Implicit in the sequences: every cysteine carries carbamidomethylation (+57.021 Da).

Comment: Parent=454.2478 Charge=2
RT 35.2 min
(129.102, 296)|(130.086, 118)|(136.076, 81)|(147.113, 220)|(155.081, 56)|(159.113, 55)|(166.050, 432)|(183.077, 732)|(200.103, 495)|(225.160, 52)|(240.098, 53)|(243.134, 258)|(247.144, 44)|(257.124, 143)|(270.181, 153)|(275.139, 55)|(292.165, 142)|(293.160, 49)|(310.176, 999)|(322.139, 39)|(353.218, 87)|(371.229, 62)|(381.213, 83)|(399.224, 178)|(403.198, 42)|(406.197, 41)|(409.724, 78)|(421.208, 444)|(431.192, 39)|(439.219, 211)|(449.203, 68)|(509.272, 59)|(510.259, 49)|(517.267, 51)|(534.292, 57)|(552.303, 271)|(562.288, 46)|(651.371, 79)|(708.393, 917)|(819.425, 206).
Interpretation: AQGVIEYK
Chance of being right: 50%
Close rivals: AQGVLEYK, 50%
Mass alone cannot separate the I and L versions.
Measured neutral mass: 906.481 Da
Fragment annotation for the leading candidate:
(129.102, 296) [y1-18]|(130.086, 118) [y1-17]|(136.076, 81) [Y immonium]|(147.113, 220) [y1]|(155.081, 56) [?]|(159.113, 55) [?]|(166.050, 432) [?]|(183.077, 732) [b2-17]|(200.103, 495) [b2]|(225.160, 52) [?]|(240.098, 53) [b3-17]|(243.134, 258) [IE internal]|(247.144, 44) [?]|(257.124, 143) [b3]|(270.181, 153) [GVI internal]|(275.139, 55) [?]|(292.165, 142) [y2-18]|(293.160, 49) [?]|(310.176, 999) [y2]|(322.139, 39) [?]|(353.218, 87) [?]|(371.229, 62) [?]|(381.213, 83) [?]|(399.224, 178) [GVIE internal]|(403.198, 42) [?]|(406.197, 41) [IEY internal]|(409.724, 78) [y7-18^2]|(421.208, 444) [y3-18]|(431.192, 39) [?]|(439.219, 211) [y3]|(449.203, 68) [?]|(509.272, 59) [?]|(510.259, 49) [?]|(517.267, 51) [?]|(534.292, 57) [y4-18]|(552.303, 271) [y4]|(562.288, 46) [?]|(651.371, 79) [y5]|(708.393, 917) [y6]|(819.425, 206) [y7-17].

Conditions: Species: Homo sapiens. Frag. method: HCD.